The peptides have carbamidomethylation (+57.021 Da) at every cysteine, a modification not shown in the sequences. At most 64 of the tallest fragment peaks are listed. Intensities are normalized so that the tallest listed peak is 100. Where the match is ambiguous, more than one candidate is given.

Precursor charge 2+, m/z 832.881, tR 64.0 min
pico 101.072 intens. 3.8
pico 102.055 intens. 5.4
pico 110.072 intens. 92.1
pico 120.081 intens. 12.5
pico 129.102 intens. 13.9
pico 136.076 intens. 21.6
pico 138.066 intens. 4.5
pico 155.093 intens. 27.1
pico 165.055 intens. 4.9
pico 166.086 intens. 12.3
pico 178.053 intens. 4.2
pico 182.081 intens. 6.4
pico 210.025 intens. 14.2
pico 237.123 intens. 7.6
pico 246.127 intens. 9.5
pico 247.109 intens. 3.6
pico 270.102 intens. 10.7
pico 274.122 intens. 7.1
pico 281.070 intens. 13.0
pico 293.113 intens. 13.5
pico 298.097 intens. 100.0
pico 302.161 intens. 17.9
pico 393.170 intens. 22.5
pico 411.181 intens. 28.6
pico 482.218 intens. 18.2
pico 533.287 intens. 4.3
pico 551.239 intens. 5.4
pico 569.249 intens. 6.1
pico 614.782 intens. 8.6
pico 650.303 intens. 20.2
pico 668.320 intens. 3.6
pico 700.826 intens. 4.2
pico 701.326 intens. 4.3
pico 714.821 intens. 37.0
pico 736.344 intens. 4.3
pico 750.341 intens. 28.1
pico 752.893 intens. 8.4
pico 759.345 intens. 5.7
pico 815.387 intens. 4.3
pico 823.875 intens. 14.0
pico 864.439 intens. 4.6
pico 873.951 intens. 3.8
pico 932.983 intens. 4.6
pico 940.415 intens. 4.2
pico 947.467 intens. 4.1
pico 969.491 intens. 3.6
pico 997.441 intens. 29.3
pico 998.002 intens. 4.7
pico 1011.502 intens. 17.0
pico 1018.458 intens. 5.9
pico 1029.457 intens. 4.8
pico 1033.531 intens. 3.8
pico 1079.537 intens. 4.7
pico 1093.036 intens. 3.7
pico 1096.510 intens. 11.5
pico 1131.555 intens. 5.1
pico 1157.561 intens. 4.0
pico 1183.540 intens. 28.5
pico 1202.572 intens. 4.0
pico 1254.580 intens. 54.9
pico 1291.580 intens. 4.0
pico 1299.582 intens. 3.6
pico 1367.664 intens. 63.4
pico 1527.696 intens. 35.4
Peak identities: 102.055 (E immonium); 110.072 (H immonium); 120.081 (F immonium); 166.086 (y1); 237.123 (y2); 246.127 (CI-CO internal); 270.102 (a2); 274.122 (CI internal); 298.097 (b2); 393.170 (b3-H2O); 411.181 (b3); 482.218 (b4); 551.239 (b5-H2O); 569.249 (b5); 614.782 (b11^2); 650.303 (b12^2); 668.320 (b6); 714.821 (b13^2); 750.341 (b14^2); 823.875 (prec-H2O^2); 940.415 (y8); 997.441 (y9); 1096.510 (y10); 1183.540 (y11); 1254.580 (y12); 1299.582 (b12); 1367.664 (y13); 1527.696 (y14)
Likeliest peptide: HCIASVGSREMAEAF (confidence 99%)
PTMs: only the fixed ones
Elemental formula: C69H109N21O23S2
Calculated mass: 1663.7447 Da
Matched intensity: 72%
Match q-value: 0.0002
Protein: AP-2 complex subunit alpha-2 (AP2A2, O94973)
Stretches of unproven order: S8-M11

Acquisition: The biological material was derived from Homo sapiens. The protease used was chymotrypsin. Instrument: Q Exactive Plus (fragmentation by HCD).